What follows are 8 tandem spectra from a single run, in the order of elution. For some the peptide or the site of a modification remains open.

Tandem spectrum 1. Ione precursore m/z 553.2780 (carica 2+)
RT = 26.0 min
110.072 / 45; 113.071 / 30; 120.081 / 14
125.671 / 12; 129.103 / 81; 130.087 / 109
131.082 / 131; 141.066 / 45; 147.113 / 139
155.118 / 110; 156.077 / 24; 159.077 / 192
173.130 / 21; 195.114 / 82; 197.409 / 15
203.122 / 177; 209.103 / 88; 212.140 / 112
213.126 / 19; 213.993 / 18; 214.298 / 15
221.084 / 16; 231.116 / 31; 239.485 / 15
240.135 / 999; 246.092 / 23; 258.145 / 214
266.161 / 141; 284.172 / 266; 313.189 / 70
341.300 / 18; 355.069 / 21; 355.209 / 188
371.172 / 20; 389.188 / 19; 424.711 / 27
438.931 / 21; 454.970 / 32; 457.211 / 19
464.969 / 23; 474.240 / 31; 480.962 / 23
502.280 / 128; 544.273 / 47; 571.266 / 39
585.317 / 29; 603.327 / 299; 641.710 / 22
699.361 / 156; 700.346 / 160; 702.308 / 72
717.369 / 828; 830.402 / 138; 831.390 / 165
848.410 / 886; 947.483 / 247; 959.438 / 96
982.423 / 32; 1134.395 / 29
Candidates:
1. GTVMNTFAHK, 99%
Assignments:
110.07	immonium H
120.08	immonium F
129.10	y(1)-H2O
130.09	y(1)-NH3
131.08	a(2)
141.07	b(2)-H2O
147.11	y(1)
159.08	b(2)
203.12	internal-VM-CO
209.10	internal-AH
231.12	internal-VM
240.14	b(3)-H2O
246.09	internal-MN
258.15	b(3)
266.16	y(2)-H2O
284.17	y(2)
355.21	y(3)
371.17	b(4)-H2O
389.19	b(4)
424.71	y(7)++
474.24	y(8)++
502.28	y(4)
544.27	p-H2O++
585.32	y(5)-H2O
603.33	y(5)
699.36	y(6)-H2O
700.35	y(6)-NH3
717.37	y(6)
830.40	y(7)-H2O
831.39	y(7)-NH3
848.41	y(7)
947.48	y(8)
959.44	b(9)

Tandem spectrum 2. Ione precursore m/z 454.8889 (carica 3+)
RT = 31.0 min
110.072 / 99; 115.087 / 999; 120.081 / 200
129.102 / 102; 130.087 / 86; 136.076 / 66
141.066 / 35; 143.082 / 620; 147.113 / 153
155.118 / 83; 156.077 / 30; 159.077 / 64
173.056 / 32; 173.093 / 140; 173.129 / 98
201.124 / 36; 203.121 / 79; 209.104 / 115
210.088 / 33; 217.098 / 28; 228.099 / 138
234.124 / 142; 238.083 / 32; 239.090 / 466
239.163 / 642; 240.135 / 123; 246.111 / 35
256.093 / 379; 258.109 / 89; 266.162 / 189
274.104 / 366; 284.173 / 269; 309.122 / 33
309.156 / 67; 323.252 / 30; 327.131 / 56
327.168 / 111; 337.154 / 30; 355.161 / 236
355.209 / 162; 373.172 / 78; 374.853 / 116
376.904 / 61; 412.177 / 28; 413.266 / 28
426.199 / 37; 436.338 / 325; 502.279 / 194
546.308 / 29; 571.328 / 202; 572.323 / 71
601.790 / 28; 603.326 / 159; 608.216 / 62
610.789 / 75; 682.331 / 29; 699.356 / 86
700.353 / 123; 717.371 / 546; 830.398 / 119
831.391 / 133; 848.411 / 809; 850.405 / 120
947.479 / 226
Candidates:
1. AADGTVMNTFAHK, 99%
Assignments:
110.07	immonium H
115.09	a(2)
120.08	immonium F
129.10	y(1)-H2O
130.09	y(1)-NH3
141.07	internal-GT-H2O
143.08	b(2)
147.11	y(1)
159.08	internal-GT
173.06	internal-DG
173.13	internal-TV-CO
201.12	internal-TV
209.10	internal-AH
256.09	internal-DGT-H2O
258.11	b(3)
266.16	y(2)-H2O
274.10	internal-DGT
284.17	y(2)
355.21	y(3)
373.17	internal-DGTV
502.28	y(4)
601.79	y(11)-H2O++
603.33	y(5)
610.79	y(11)++
699.36	y(6)-H2O
717.37	y(6)
830.40	y(7)-H2O
831.39	y(7)-NH3
848.41	y(7)
947.48	y(8)

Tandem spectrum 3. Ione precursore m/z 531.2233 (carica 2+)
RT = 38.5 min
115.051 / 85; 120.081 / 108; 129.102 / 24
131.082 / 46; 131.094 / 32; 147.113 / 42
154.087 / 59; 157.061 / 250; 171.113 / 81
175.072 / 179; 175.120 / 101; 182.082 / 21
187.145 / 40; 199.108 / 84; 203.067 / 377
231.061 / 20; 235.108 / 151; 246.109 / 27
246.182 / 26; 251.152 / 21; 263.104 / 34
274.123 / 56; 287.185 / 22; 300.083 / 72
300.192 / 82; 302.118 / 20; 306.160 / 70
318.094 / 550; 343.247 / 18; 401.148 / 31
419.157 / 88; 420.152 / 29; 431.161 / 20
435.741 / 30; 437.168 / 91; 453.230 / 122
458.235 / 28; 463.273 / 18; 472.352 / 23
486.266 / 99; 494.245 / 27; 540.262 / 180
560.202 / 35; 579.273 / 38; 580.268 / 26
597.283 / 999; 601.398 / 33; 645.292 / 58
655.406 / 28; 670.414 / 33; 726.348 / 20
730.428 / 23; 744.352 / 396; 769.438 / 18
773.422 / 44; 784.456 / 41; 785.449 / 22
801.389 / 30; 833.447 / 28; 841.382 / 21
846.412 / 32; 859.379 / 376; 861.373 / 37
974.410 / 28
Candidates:
1. SDDFGSFMR, 99%
Assignments:
120.08	immonium F
175.07	a(2)
175.12	y(1)
203.07	b(2)
231.06	internal-DD
235.11	internal-SF
263.10	internal-DF
300.08	b(3)-H2O
306.16	y(2)
318.09	b(3)
453.23	y(3)
540.26	y(4)
579.27	y(5)-H2O
597.28	y(5)
726.35	y(6)-H2O
744.35	y(6)
859.38	y(7)
974.41	y(8)

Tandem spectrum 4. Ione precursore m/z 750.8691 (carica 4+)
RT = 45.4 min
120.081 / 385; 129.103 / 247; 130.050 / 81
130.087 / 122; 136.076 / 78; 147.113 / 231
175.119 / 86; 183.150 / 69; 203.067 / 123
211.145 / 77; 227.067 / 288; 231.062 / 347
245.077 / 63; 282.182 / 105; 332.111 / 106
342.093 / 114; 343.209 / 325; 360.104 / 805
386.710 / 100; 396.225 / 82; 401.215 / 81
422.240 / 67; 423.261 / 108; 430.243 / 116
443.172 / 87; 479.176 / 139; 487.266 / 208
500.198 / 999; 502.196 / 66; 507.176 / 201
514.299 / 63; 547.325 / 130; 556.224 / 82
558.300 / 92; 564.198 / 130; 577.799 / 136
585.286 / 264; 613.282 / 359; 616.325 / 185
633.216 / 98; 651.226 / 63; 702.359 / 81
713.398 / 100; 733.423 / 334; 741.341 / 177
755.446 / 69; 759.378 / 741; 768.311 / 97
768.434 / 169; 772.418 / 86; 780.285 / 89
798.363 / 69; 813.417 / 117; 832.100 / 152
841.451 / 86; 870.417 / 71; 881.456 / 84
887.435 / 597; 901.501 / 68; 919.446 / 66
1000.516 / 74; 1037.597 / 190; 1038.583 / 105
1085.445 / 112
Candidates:
1. [Acetyl]-SDDFGSFMRPHSEPLAFPARPGGAGNIK, 90%
Assignments:
120.08	immonium F
129.10	y(1)-H2O
130.05	b(1)
130.09	y(1)-NH3
147.11	y(1)
227.07	b(2)-H2O
245.08	b(2)
282.18	internal-PLA
332.11	a(3)
342.09	b(3)-H2O
360.10	b(3)
479.18	a(4)
507.18	b(4)
564.20	b(5)
633.22	b(6)-H2O
651.23	b(6)
713.40	y(8)
733.42	y(15)++
768.31	b(13)++
780.29	b(7)-H2O
832.10	y(24)+++
841.45	y(17)++
919.45	y(26)+++
1037.60	y(11)
1085.45	b(9)

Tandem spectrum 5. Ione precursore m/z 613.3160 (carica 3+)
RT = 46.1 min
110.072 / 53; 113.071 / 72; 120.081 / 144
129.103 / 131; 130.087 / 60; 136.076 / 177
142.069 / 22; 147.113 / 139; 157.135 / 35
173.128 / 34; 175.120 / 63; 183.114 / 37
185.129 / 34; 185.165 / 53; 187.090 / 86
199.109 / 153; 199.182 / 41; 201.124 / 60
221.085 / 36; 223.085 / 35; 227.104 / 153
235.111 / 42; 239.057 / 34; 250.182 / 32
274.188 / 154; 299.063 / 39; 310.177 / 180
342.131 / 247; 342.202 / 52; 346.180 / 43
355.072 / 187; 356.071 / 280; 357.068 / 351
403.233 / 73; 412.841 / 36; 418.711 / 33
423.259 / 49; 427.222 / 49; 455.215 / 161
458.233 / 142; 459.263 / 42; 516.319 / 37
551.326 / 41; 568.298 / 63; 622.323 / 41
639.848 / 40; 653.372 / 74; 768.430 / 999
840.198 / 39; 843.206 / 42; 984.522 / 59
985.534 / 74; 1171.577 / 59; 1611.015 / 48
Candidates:
1. PEDIIVTTSNN[Deamidated]HIEVR, 50%
2. PEDIIVTTSN[Deamidated]NHIEVR, 45%
The site of the modification is ambiguous.
Assignments, taking the likeliest candidate:
110.07	immonium H
175.12	y(1)
199.11	a(2)
227.10	b(2)
274.19	y(2)
342.13	b(3)
342.20	internal-DII
403.23	y(3)
427.22	a(4)
455.22	b(4)
516.32	y(4)
568.30	b(5)
653.37	y(5)
1171.58	y(10)

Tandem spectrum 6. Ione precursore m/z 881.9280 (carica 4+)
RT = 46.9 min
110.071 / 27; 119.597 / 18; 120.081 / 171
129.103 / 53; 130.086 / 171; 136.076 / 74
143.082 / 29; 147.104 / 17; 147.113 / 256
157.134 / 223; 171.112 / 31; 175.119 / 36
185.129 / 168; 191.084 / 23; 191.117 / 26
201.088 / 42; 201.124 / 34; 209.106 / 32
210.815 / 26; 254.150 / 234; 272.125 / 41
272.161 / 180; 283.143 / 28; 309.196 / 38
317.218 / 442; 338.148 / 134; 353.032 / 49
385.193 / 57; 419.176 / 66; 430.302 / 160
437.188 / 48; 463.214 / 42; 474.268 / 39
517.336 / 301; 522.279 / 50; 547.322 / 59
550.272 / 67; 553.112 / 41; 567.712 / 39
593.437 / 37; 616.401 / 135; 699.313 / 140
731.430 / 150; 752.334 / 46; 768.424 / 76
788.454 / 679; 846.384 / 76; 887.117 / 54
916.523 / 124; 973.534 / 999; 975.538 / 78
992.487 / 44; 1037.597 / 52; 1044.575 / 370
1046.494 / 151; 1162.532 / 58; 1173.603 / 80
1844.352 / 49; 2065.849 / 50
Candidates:
1. GPGVEKTGLKANEPTYFTVDC[Carbamidomethyl]SEAGQGDVSIGIK, 90%
Assignments:
120.08	immonium F
129.10	y(1)-H2O
130.09	y(1)-NH3
136.08	immonium Y
147.11	y(1)
171.11	internal-GL
201.09	internal-EA
201.12	internal-TV
254.15	internal-PGV
272.13	internal-GDV
272.16	internal-TGL
317.22	y(3)
430.30	y(4)
517.34	y(5)
616.40	y(6)
731.43	y(7)
788.45	y(8)
973.53	y(10)
1044.58	y(11)
1173.60	y(12)

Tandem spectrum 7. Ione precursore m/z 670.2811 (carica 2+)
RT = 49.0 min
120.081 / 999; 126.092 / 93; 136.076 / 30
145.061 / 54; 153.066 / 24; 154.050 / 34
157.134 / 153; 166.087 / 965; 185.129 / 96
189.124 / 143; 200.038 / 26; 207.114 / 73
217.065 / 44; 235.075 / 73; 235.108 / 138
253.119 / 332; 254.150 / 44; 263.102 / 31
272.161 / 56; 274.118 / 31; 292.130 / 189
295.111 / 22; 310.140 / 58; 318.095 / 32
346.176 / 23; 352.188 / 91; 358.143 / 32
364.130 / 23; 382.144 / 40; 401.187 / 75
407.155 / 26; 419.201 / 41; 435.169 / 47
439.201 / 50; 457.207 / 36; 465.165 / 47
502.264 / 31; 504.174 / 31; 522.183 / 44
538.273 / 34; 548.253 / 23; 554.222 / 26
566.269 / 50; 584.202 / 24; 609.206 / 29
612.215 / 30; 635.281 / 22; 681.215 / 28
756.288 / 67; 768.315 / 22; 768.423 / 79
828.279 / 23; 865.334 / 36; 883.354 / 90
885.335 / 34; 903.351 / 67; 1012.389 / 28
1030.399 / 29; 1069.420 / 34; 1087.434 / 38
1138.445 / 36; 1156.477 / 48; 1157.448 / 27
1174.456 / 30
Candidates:
1. ALSM[Oxidation]FSDDFGSF, 99%
Assignments:
120.08	immonium F
145.06	internal-GS
157.13	a(2)
166.09	y(1)
185.13	b(2)
217.07	internal-SM[Oxidation]-H2O
235.08	internal-SM[Oxidation]
235.11	y(2)-H2O
253.12	y(2)
254.15	b(3)-H2O
263.10	internal-DF
272.16	b(3)
292.13	y(3)-H2O
295.11	internal-M[Oxidation]F
310.14	y(3)
318.10	internal-SDD
364.13	internal-SM[Oxidation]F-H2O
382.14	internal-SM[Oxidation]F
401.19	b(4)-H2O
407.16	internal-DFGS
419.20	b(4)
439.20	y(4)-H2O
457.21	y(4)
465.17	internal-FSDD
502.26	b(5)-CH4SO
538.27	a(5)
548.25	b(5)-H2O
554.22	y(5)-H2O
566.27	b(5)
635.28	b(6)-H2O
756.29	y(7)-H2O
768.32	b(7)
865.33	b(8)-H2O
883.35	b(8)
903.35	y(8)-H2O
1012.39	b(9)-H2O
1030.40	b(9)
1069.42	b(10)-H2O
1087.43	b(10)
1156.48	b(11)-H2O
1174.46	b(11)

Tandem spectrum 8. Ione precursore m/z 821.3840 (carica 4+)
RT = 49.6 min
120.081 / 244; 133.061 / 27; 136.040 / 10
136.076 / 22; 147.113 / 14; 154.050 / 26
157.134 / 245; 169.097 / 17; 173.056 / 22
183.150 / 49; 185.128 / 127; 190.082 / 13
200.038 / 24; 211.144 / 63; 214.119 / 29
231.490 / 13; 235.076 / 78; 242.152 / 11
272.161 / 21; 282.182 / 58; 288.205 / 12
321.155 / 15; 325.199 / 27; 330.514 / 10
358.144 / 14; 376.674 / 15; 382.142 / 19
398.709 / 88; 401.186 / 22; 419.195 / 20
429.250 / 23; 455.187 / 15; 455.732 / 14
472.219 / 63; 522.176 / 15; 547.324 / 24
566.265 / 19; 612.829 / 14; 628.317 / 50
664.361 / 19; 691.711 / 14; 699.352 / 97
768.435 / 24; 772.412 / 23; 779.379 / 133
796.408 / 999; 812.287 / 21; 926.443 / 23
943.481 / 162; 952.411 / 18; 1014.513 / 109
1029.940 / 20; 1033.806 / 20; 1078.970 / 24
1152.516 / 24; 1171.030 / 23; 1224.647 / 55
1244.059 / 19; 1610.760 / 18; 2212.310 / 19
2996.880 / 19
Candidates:
1. ALSM[Oxidation]FSDDFGSFMRPHSEPLAFPARPGGAGN, 90%
Assignments:
120.08	immonium F
133.06	y(1)
157.13	a(2)
169.10	internal-PA
173.06	y(2)-NH3
183.15	internal-PL-CO
185.13	b(2)
190.08	y(2)
211.14	internal-PL
235.08	internal-SM[Oxidation]
272.16	b(3)
282.18	internal-PLA
325.20	internal-PAR
382.14	internal-SM[Oxidation]F
398.71	y(9)++
401.19	b(4)-H2O
419.20	b(4)
429.25	internal-PLAF
455.19	y(6)-NH3
472.22	y(6)
566.27	b(5)
612.83	y(13)++
628.32	y(7)
699.35	y(8)
779.38	y(9)-NH3
796.41	y(9)
926.44	y(10)-NH3
943.48	y(10)
1014.51	y(11)
1029.94	b(18)++
1224.65	y(13)
1244.06	b(22)++

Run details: Species of origin: Homo sapiens. Spectra were acquired by HCD fragmentation.